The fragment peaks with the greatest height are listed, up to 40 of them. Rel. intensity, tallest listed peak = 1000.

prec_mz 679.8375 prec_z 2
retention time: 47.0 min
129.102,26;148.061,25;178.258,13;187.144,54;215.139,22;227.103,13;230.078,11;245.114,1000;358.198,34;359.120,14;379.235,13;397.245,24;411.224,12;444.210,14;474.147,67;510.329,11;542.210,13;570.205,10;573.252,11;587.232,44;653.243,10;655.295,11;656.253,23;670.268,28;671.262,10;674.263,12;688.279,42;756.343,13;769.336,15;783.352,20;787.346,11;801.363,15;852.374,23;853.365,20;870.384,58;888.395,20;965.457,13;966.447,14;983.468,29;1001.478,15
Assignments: 245.114 is y2, 474.147 is int(NDED), 870.384 is b8-H2O, 187.144 is a2, 688.279 is b6, 358.198 is y3, 983.468 is b9-H2O, 670.268 is b6-H2O, 148.061 is y1, 215.139 is b2, 888.395 is b8, 783.352 is b7-H2O, 801.363 is b7, 1001.478 is b9, 359.120 is int(NDE), 444.210 is b4, 227.103 is y2-H2O, 230.078 is int(ND), 573.252 is b5
Match: TINDEDISLLPE
Certainty: confident, 99%
PTMs: none
Theoretical neutral mass: 1357.6613 Da
Cleavages seen: 9 of 11
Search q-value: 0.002
Source protein: U3 small nucleolar ribonucleoprotein protein MPP10 (MPHOSPH10, O00566)
Position in protein: 98-109
Precursor neutral mass: 1357.660 Da
Order taken from the database: T1-I2, N3-D4

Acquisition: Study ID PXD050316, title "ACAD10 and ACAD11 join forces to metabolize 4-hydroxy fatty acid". The sample was taken from Homo sapiens. Recorded for this sample: material: cell lysate affinity pull-down; extract: anti-HA pull-down. Peptides were produced with Glu-C as the protease. The peptide ions were fragmented by HCD; the mass spectrometer was Orbitrap Fusion Lumos.